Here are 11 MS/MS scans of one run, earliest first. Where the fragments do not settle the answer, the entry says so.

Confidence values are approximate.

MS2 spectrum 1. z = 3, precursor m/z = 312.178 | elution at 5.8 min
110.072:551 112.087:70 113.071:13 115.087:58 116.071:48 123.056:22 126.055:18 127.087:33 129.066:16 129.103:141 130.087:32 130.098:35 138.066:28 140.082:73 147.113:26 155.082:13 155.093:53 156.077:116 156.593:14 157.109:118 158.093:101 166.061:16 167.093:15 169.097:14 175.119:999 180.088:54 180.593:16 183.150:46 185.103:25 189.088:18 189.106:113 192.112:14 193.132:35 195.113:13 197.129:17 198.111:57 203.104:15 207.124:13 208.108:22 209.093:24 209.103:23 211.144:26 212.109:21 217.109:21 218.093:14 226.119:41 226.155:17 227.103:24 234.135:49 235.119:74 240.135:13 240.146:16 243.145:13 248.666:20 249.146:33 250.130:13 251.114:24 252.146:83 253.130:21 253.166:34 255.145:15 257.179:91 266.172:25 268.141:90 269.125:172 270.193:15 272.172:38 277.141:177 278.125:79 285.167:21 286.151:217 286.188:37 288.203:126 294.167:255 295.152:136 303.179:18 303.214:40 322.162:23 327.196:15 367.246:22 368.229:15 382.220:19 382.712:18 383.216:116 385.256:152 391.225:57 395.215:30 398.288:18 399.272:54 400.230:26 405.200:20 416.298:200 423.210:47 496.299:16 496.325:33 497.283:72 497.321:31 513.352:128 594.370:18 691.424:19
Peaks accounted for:
| m/z | ion |
|---|---|
| 175.119 | y1 |
| 156.593 | y2++ |
| 185.103 | y3++ |
| 294.167 | b2 |
| 395.215 | b3 |
| 198.111 | b3++ |
| 157.109 | y1-H2O |
| 158.093 | y1-NH3 |
| 295.152 | y2-NH3 |
| 277.141 | b2-NH3 |
| 189.106 | b3-H2O++ |
| 266.172 | a2 |
| 110.072 | H immonium |
| 112.087 | R-NH3 immonium |
Best hit: RHTLGGHR with an M+1 precursor
How sure: tentative, 50%
Not ruled out: PPRSPQPR, doubtful, 15%

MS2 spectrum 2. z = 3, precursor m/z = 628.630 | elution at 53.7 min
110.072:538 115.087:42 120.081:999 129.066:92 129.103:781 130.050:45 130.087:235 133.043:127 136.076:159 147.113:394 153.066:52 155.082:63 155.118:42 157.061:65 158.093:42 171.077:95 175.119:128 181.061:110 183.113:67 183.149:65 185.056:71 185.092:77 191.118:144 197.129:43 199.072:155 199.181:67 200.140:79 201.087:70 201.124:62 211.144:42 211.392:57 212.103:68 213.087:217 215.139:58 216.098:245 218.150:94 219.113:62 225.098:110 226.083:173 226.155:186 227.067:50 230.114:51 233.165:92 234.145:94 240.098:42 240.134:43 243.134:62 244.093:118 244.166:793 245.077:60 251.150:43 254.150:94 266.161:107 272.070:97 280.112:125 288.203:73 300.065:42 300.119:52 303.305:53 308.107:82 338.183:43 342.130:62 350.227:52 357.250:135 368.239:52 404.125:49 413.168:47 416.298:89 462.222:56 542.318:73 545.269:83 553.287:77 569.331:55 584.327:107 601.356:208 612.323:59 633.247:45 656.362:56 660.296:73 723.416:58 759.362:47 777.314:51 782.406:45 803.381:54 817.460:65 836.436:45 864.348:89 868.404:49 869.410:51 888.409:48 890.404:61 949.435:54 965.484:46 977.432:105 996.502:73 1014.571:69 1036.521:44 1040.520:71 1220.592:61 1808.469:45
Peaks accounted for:
| m/z | ion |
|---|---|
| 147.113 | y1 |
| 244.166 | y2 |
| 357.250 | y3 |
| 569.331 | y5 |
| 656.362 | y6 |
| 868.404 | y8 |
| 996.502 | y9 |
| 1220.592 | y11 |
| 244.093 | b2 |
| 404.125 | b3 |
| 129.103 | y1-H2O |
| 130.087 | y1-NH3 |
| 226.155 | y2-H2O |
| 226.083 | b2-H2O |
| 227.067 | b2-NH3 |
| 216.098 | a2 |
| 300.119 | int DSP |
| 338.183 | int LSH |
| 110.072 | H immonium |
| 120.081 | F immonium |
| 133.043 | C(cam) immonium |
| 869.410 | y8 isotope |
Best hit: NEC[Carbamidomethyl]FLSHKD[Dehydrated]DSPDLPK
How sure: tentative, 45%
Not ruled out: NEC[Carbamidomethyl]FLSHKDD[Dehydrated]SPDLPK, tentative, 40%

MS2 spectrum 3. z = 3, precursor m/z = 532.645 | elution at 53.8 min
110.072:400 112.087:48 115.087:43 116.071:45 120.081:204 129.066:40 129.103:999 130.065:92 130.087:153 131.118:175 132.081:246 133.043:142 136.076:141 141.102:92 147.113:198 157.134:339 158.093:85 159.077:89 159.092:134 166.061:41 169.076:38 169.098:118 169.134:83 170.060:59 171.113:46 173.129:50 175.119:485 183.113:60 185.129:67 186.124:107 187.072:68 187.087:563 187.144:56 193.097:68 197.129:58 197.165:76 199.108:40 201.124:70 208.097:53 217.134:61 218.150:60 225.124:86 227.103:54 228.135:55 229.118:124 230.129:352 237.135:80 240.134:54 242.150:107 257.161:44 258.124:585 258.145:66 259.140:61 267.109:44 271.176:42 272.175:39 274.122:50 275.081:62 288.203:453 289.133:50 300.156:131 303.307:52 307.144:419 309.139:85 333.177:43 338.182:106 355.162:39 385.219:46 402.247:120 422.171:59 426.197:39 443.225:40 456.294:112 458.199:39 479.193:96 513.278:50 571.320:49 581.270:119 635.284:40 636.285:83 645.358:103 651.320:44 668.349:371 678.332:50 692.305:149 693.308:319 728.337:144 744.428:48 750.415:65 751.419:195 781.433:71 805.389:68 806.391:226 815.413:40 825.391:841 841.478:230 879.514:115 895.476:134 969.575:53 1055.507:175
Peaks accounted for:
| m/z | ion |
|---|---|
| 175.119 | y1 |
| 288.203 | y2 |
| 645.358 | y5 |
| 744.428 | y6 |
| 841.478 | y7 |
| 969.575 | y8 |
| 185.129 | b2 |
| 242.150 | b3 |
| 158.093 | y1-NH3 |
| 271.176 | y2-NH3 |
| 385.219 | y3-H2O |
| 258.124 | y4-NH3++ |
| 157.134 | a2 |
| 112.087 | R-NH3 immonium |
Best hit: ALGEK[Carbamidomethyl]AKPVLEDLR
How sure: tentative, 50%
Not ruled out: [Carbamidomethyl]-ALGEKAKPVLEDLR, doubtful, 10%; ALGE[Carbamidomethyl]KAKPVLEDLR, doubtful, 5%; ALGEKAK[Carbamidomethyl]PVLEDLR, doubtful, 5%

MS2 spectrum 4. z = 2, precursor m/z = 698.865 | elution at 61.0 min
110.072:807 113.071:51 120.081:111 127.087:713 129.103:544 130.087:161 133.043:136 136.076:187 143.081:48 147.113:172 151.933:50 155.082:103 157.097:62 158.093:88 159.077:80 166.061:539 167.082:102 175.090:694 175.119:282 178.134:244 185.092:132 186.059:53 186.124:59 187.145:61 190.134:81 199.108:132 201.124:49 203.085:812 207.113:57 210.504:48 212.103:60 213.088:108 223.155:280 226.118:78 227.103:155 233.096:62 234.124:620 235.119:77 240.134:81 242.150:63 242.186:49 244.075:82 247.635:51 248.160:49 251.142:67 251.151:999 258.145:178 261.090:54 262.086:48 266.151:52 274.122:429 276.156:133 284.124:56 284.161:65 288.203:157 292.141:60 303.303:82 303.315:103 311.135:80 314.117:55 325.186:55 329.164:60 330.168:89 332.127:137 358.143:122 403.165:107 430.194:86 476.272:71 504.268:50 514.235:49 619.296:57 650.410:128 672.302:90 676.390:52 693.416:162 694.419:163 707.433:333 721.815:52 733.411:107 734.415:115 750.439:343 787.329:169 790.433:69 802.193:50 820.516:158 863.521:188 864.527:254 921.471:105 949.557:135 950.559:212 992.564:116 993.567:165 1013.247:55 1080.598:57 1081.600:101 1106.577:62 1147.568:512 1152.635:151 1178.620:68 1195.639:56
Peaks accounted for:
| m/z | ion |
|---|---|
| 175.119 | y1 |
| 288.203 | y2 |
| 693.416 | y5 |
| 750.439 | y6 |
| 863.521 | y7 |
| 992.564 | y8 |
| 203.085 | b2 |
| 274.122 | b3 |
| 158.093 | y1-NH3 |
| 676.390 | y5-NH3 |
| 733.411 | y6-NH3 |
| 1106.577 | y9-NH3 |
| 175.090 | a2 |
| 292.141 | int GPH |
| 314.117 | int AME-H2O |
| 332.127 | int AME |
| 110.072 | H immonium |
Best hit: AMAMELGPHK[Carbamyl]IR
How sure: leaning, 80%
Not ruled out: nothing close

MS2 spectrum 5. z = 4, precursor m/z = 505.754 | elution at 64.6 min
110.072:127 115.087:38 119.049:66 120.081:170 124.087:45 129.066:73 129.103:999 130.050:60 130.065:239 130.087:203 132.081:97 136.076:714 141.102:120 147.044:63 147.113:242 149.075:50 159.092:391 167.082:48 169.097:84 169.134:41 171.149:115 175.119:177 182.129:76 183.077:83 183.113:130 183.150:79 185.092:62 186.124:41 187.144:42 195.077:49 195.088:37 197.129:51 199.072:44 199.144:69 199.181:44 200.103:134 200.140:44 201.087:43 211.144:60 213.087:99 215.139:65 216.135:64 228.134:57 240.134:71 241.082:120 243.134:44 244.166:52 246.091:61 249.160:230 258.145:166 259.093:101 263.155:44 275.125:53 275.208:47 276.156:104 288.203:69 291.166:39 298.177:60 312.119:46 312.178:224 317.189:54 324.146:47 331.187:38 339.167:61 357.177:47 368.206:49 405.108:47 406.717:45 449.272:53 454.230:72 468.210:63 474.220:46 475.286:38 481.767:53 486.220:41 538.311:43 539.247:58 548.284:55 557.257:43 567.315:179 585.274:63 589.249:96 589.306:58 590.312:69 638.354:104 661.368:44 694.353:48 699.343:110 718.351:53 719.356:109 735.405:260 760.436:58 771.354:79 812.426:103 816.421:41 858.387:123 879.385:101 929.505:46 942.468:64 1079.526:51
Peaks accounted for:
| m/z | ion |
|---|---|
| 147.113 | y1 |
| 275.208 | y2 |
| 449.272 | y4 |
| 481.767 | y8++ |
| 538.311 | y9++ |
| 228.134 | b2 |
| 357.177 | b3 |
| 486.220 | b4 |
| 557.257 | b5 |
| 129.103 | y1-H2O |
| 130.087 | y1-NH3 |
| 216.135 | y4-H2O++ |
| 339.167 | b3-H2O |
| 468.210 | b4-H2O |
| 539.247 | b5-H2O |
| 200.140 | a2 |
Best hit: QVEEAEEEIDRLESSKK with an M+1 precursor
How sure: fairly confident, 90%
Not ruled out: nothing close
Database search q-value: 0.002

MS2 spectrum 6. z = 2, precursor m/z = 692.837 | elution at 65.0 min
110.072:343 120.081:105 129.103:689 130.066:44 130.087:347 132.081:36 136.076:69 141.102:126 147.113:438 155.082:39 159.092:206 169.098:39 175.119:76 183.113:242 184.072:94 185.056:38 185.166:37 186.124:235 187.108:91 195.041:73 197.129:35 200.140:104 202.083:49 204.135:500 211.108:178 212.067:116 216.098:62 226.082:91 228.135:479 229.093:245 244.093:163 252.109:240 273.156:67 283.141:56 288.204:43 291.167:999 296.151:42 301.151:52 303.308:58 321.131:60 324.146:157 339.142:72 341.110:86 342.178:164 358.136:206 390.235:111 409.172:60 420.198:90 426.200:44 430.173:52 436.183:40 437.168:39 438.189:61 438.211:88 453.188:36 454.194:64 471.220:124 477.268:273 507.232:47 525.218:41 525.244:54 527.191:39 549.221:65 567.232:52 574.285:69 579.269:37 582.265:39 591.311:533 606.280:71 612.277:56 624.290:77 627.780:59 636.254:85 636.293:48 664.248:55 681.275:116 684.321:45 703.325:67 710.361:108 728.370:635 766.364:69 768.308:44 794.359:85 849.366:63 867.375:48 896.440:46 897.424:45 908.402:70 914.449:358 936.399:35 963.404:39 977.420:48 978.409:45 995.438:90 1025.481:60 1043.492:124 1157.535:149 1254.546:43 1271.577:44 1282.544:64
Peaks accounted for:
| m/z | ion |
|---|---|
| 147.113 | y1 |
| 204.135 | y2 |
| 291.167 | y3 |
| 390.235 | y4 |
| 477.268 | y5 |
| 591.311 | y6 |
| 728.370 | y7 |
| 914.449 | y8 |
| 1043.492 | y9 |
| 1157.535 | y10 |
| 579.269 | y10++ |
| 1271.577 | y11 |
| 636.293 | y11++ |
| 228.135 | b2 |
| 342.178 | b3 |
| 471.220 | b4 |
| 794.359 | b6 |
| 908.402 | b7 |
| 995.438 | b8 |
| 129.103 | y1-H2O |
| 130.087 | y1-NH3 |
| 186.124 | y2-H2O |
| 187.108 | y2-NH3 |
| 273.156 | y3-H2O |
| 574.285 | y6-NH3 |
| 710.361 | y7-H2O |
| 896.440 | y8-H2O |
| 897.424 | y8-NH3 |
| 1025.481 | y9-H2O |
| 1254.546 | y11-NH3 |
| 627.780 | y11-NH3++ |
| 211.108 | b2-NH3 |
| 454.194 | b4-NH3 |
| 977.420 | b8-H2O |
| 978.409 | b8-NH3 |
| 582.265 | b10-H2O++ |
| 200.140 | a2 |
| 766.364 | a6 |
| 684.321 | precursor-NH3++ |
| 184.072 | int NS-H2O |
| 202.083 | int NS |
| 216.098 | int NE-CO |
| 226.082 | int NE-H2O |
| 229.093 | int NN |
| 244.093 | int NE |
| 252.109 | int HN |
| 283.141 | int NSV-H2O |
| 296.151 | int WH-CO |
| 301.151 | int NSV |
| 321.131 | int HNS-H2O |
| 324.146 | int WH |
| 339.142 | int HNS |
| 358.136 | int NNE |
| 430.173 | int NEW |
| 438.189 | int WHN |
| 438.211 | int HNSV |
| 453.188 | int EWH |
| 525.218 | int WHNS |
| 567.232 | int NEWH |
| 110.072 | H immonium |
| 159.092 | W immonium |
Best hit: INNEWHNSVSGK
How sure: confident, 99%
Not ruled out: nothing close
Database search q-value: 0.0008 | Peptide ends: one end was not made by the enzyme

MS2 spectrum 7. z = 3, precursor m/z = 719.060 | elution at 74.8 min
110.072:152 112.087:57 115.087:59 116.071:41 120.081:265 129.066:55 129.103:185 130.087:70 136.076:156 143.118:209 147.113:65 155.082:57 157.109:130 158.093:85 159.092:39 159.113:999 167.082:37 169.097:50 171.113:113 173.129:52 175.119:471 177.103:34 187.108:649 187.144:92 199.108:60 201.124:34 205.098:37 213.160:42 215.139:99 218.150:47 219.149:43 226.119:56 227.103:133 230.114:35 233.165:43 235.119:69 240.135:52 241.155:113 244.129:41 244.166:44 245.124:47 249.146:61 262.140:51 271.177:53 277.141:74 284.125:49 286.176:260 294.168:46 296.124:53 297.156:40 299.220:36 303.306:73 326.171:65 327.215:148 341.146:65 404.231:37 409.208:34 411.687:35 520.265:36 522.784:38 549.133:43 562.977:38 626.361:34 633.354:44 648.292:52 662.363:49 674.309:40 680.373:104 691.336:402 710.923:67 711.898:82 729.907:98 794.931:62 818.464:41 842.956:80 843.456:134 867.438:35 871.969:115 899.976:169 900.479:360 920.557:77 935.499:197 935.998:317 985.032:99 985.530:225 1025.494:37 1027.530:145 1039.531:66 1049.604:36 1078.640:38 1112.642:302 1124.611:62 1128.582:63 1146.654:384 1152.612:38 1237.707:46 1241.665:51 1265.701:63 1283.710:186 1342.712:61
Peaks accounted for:
| m/z | ion |
|---|---|
| 175.119 | y1 |
| 662.363 | y5 |
| 818.464 | y6 |
| 522.784 | y8++ |
| 680.373 | y11++ |
| 729.907 | y12++ |
| 842.956 | y14++ |
| 899.976 | y16++ |
| 935.499 | y17++ |
| 985.032 | y18++ |
| 187.108 | b2 |
| 286.176 | b3 |
| 157.109 | y1-H2O |
| 158.093 | y1-NH3 |
| 1027.530 | y8-NH3 |
| 1128.582 | y9-NH3 |
| 1241.665 | y10-NH3 |
| 1342.712 | y11-NH3 |
| 169.097 | b2-H2O |
| 159.113 | a2 |
| 284.125 | int GPE |
| 326.171 | int PEV |
| 341.146 | int GGPE |
| 112.087 | R-NH3 immonium |
| 136.076 | Y immonium |
| 843.456 | y14++ isotope |
| 900.479 | y16++ isotope |
| 935.998 | y17++ isotope |
| 985.530 | y18++ isotope |
Best hit: SVVAGGPEVTLTPERYPVQR
How sure: confident, 99%
Not ruled out: nothing close
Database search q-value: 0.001 | Peptide ends: one end was not made by the enzyme

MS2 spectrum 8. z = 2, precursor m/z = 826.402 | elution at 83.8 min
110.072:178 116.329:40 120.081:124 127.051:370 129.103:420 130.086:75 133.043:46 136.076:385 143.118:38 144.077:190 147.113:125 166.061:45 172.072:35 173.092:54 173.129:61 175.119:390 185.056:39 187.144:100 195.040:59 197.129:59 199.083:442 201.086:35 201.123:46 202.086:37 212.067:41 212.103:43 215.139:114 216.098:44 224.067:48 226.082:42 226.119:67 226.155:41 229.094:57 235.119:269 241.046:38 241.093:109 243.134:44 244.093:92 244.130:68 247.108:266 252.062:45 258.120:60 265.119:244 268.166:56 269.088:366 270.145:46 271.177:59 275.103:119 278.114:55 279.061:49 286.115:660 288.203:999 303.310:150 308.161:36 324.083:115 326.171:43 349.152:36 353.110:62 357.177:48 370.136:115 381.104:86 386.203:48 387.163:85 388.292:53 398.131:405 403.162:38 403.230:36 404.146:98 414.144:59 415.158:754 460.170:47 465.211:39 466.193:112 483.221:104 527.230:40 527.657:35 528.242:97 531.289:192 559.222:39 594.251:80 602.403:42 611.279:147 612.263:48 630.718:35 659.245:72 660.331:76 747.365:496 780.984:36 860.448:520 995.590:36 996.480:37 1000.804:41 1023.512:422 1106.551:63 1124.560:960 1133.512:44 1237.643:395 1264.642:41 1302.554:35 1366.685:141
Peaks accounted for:
| m/z | ion |
|---|---|
| 175.119 | y1 |
| 288.203 | y2 |
| 403.230 | y3 |
| 531.289 | y4 |
| 660.331 | y5 |
| 747.365 | y6 |
| 860.448 | y7 |
| 1023.512 | y8 |
| 1124.560 | y9 |
| 1237.643 | y10 |
| 1366.685 | y11 |
| 172.072 | b1 |
| 286.115 | b2 |
| 415.158 | b3 |
| 528.242 | b4 |
| 271.177 | y2-NH3 |
| 386.203 | y3-NH3 |
| 1106.551 | y9-H2O |
| 269.088 | b2-NH3 |
| 398.131 | b3-NH3 |
| 611.279 | b5-H2O |
| 612.263 | b5-NH3 |
| 144.077 | a1 |
| 258.120 | a2 |
| 387.163 | a3 |
| 173.129 | int LS-CO |
| 187.144 | int IT-CO |
| 197.129 | int IT-H2O |
| 201.123 | int LS |
| 215.139 | int IT |
| 216.098 | int NE-CO |
| 226.082 | int NE-H2O |
| 243.134 | int EI |
| 244.093 | int NE |
| 247.108 | int TY-H2O |
| 265.119 | int TY |
| 357.177 | int NEI |
| 460.170 | int SEQD |
| 136.076 | Y immonium |
Best hit: [Carbamidomethyl]-NNEITYLSEQDLR
How sure: fairly confident, 85%
Not ruled out: nothing close
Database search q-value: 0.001

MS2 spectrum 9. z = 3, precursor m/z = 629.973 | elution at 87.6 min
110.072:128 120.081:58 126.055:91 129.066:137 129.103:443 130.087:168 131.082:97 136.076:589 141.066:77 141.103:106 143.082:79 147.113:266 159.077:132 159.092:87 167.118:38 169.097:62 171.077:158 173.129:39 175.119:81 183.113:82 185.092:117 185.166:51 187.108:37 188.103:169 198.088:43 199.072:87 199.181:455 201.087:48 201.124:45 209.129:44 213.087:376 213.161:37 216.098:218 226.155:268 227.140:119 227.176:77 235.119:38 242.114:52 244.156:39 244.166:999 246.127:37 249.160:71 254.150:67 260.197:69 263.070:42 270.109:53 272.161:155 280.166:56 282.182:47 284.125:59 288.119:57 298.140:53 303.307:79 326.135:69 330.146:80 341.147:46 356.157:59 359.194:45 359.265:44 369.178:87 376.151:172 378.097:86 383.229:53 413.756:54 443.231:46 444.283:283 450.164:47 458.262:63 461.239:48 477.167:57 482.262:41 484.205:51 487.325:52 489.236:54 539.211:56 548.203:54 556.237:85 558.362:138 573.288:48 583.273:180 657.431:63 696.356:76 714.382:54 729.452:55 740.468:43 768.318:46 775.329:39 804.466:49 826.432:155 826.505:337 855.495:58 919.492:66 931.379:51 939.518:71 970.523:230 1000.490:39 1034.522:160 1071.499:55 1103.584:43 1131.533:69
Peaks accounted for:
| m/z | ion |
|---|---|
| 147.113 | y1 |
| 244.166 | y2 |
| 359.194 | y3 |
| 458.262 | y4 |
| 573.288 | y5 |
| 216.098 | b2 |
| 356.157 | b4 |
| 556.237 | b6 |
| 768.318 | b8 |
| 931.379 | b9 |
| 129.103 | y1-H2O |
| 130.087 | y1-NH3 |
| 226.155 | y2-H2O |
| 227.140 | y2-NH3 |
| 826.432 | y8-H2O |
| 939.518 | y9-H2O |
| 198.088 | b2-H2O |
| 199.072 | b2-NH3 |
| 539.211 | b6-NH3 |
| 188.103 | a2 |
| 242.114 | int TGT[Dehydrated] |
| 254.150 | int ATV-H2O |
| 270.109 | int GT[Dehydrated]E |
| 272.161 | int ATV |
| 284.125 | int T[Dehydrated]EA |
| 298.140 | int EAP |
| 341.147 | int GT[Dehydrated]EA |
| 376.151 | int PDY |
| 489.236 | int PDYL |
| 136.076 | Y immonium |
Best hit: NTGT[Dehydrated]EAPDYLATVDVDPK
How sure: doubtful, 35%
Not ruled out: NTGTEAPDYLAT[Dehydrated]VDVDPK, doubtful, 30%; NTGTE[Dehydrated]APDYLATVDVDPK, doubtful, 15%

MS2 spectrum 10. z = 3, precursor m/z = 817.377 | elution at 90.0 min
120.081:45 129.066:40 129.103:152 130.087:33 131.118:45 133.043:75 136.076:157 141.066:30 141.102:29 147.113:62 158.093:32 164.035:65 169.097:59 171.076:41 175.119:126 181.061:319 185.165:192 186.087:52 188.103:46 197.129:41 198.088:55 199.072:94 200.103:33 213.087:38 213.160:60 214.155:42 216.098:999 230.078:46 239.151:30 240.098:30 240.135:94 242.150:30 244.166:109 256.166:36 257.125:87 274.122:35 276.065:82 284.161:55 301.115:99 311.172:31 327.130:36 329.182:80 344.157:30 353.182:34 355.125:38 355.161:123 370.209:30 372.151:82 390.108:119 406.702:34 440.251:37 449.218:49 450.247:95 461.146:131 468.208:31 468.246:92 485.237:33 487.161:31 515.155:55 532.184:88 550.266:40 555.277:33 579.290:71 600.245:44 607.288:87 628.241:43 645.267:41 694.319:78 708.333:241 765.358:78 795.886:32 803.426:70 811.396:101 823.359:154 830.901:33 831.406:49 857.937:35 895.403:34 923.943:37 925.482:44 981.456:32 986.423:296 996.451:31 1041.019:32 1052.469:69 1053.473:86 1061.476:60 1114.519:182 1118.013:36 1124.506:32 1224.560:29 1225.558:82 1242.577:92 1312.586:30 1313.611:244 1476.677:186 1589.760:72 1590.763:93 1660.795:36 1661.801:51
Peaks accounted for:
| m/z | ion |
|---|---|
| 175.119 | y1 |
| 450.247 | y3 |
| 579.290 | y4 |
| 708.333 | y5 |
| 823.359 | y6 |
| 986.423 | y7 |
| 1114.519 | y8 |
| 1242.577 | y9 |
| 1313.611 | y10 |
| 1476.677 | y11 |
| 1589.760 | y12 |
| 1660.795 | y13 |
| 830.901 | y13++ |
| 923.943 | y15++ |
| 981.456 | y16++ |
| 1118.013 | y18++ |
| 216.098 | b2 |
| 329.182 | b3 |
| 158.093 | y1-NH3 |
| 1224.560 | y9-H2O |
| 1225.558 | y9-NH3 |
| 1052.469 | y17-H2O++ |
| 198.088 | b2-H2O |
| 199.072 | b2-NH3 |
| 311.172 | b3-H2O |
| 188.103 | a2 |
| 200.103 | int AQ |
| 214.155 | int QI-CO |
| 242.150 | int QI |
| 256.166 | int AAL |
| 274.122 | int IC[Carbamidomethyl] |
| 276.065 | int C[Carbamidomethyl]D |
| 120.081 | F immonium |
| 133.043 | C(cam) immonium |
| 136.076 | Y immonium |
| 831.406 | y13++ isotope |
| 1590.763 | y12 isotope |
| 1661.801 | y13 isotope |
Best hit: SQIC[Carbamidomethyl]DN[Deamidated]AALYAQKYDEEFQR
How sure: leaning, 75%
Not ruled out: SQIC[Carbamidomethyl]DNAALYAQKYDEEFQR with an M+1 precursor, doubtful, 10%

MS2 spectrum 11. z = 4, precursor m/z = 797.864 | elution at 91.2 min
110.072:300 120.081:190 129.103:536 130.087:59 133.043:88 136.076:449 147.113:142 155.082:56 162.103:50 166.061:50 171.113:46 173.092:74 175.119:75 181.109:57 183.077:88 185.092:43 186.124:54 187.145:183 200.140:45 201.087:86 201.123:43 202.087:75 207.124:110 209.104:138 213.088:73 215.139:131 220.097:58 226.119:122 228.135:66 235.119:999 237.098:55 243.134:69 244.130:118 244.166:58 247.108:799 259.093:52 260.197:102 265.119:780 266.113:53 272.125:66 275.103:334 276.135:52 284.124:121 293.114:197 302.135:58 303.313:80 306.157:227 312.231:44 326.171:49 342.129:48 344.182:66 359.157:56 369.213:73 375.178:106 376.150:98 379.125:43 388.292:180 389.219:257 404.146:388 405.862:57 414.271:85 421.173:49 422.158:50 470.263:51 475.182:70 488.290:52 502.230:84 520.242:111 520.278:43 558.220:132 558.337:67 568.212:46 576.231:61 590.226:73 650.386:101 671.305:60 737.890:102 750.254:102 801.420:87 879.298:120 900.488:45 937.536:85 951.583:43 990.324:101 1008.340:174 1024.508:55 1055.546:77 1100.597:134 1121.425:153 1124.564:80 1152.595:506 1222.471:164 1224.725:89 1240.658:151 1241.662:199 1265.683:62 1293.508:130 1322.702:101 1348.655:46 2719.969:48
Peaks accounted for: nothing assigned
Best hit: unassigned

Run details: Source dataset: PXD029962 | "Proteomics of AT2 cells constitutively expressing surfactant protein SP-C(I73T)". This sample is of Mus musculus origin. AT2 cells isolated, proteins extracted by MPLEx, reduced, alkylated, trypsin digested, C18 desalted; nanoLC (70 cm C18) on Q Exactive HF-X, data-dependent HCD, label-free. Conditions of this sample: strain: C57BL/6J; material: isolated lung alveolar type 2 cells; genotype: Sftpc I73T knock-in (I73T/CreERT). Digestion: trypsin. Ion dissociation was performed by HCD.